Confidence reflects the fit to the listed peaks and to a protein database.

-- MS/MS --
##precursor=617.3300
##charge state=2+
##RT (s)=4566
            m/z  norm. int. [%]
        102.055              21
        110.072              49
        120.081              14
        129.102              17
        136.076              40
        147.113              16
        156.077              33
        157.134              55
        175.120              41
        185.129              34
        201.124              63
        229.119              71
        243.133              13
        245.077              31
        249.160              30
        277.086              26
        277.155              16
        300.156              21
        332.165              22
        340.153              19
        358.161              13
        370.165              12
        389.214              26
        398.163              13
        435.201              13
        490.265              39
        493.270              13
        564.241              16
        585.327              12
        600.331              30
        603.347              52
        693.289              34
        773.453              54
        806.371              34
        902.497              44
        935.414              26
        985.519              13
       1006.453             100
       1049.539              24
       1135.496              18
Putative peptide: ALM(ox)EGILTNQK
ID confidence: 0.99
PTMs: oxidation on M3; Calculated mass: 1232.6435 Da; Bond coverage: 7 of 10; Observed mass: 1232.645 Da
Peak labels: 157.134 (a2), 773.453 (y7), 603.347 (y5), 902.497 (y8), 490.265 (y4), 185.129 (b2), 389.214 (y3), 1049.539 (y9), 332.165 (b3), 102.055 (immonium E), 300.156 (int(EGI)), 129.102 (y1-H2O), 147.113 (y1), 585.327 (p-CH4SO++)

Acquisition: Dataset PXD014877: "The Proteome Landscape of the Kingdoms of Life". The sample: organism: Gallus gallus; fraction: high-pH fraction 7. The protein sample was treated with trypsin for digestion. Instrument: Q Exactive (fragmentation by HCD).